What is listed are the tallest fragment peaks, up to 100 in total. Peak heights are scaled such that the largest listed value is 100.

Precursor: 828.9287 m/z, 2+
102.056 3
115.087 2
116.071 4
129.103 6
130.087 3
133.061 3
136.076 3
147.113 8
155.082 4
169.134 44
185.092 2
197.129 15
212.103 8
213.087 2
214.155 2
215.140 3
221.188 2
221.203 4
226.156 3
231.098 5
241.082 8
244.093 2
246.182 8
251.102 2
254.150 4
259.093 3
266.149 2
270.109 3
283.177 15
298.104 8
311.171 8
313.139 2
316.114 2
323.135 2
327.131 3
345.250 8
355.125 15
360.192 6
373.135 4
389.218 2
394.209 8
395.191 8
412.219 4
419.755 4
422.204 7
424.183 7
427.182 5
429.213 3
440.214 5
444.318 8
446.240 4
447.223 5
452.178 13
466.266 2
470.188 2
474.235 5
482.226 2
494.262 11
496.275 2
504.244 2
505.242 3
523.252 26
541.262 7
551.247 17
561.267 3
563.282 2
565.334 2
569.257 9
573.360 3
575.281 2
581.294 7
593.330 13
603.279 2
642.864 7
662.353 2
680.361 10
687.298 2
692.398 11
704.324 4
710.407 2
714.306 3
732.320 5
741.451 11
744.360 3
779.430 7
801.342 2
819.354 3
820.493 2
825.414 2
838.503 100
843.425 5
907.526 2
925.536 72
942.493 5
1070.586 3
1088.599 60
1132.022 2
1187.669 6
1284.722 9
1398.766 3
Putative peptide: EEGGPVYSPPAEVVVK
Certainty: confident
Also possible: none
Mods: none; Chemical formula: C75H117N17O25; Precursor mass error: +1.3 ppm; Cleavages seen: 13 of 15; Observed mass: 1655.843 Da
Assignments: y8 (838.503); y9 (925.536); y10 (1088.599); int(PV-CO) (169.134); b6-H2O (551.247); b4-H2O (355.125); int(PV) (197.129); b5-H2O (452.178); int(PPAEVV) (593.330); y7 (741.451); int(PPAEV) (494.262); b6 (569.257); y12 (1284.722); int(GGPV) (311.171); y3 (345.250); b3-H2O (298.104); int(GGP) (212.103); y1 (147.113); y4 (444.318); int(PPAE) (395.191); y2 (246.182); b2-H2O (241.082); y12²⁺ (642.864); a6 (541.262); y11 (1187.669); y1-H2O (129.103); int(PVY) (360.192); b7 (732.320); int(PVYS) (447.223); a2 (231.098); y8²⁺ (419.755); int(GPV) (254.150); a7 (704.324); int(GP) (155.082); b4 (373.135); b8 (819.354); b2 (259.093); y5 (573.360); y14 (1398.766); y10-H2O (1070.586); b7-H2O (714.306); immonium Y (136.076); y1-NH3 (130.087); a1 (102.056); b8-H2O (801.342); int(SP) (185.092); int(PAEVV) (496.275); int(PPA) (266.149); y9-H2O (907.526); int(EGG) (244.093); y8-H2O (820.493); b3 (316.114); int(YS) (251.102); b5 (470.188)

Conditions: Species: Homo sapiens. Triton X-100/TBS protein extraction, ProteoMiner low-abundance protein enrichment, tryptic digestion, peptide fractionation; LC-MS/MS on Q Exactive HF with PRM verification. Experimental condition: material: bladder tissue; method: LC-MS/MS, Q Exactive HF. Fragmentation used: HCD.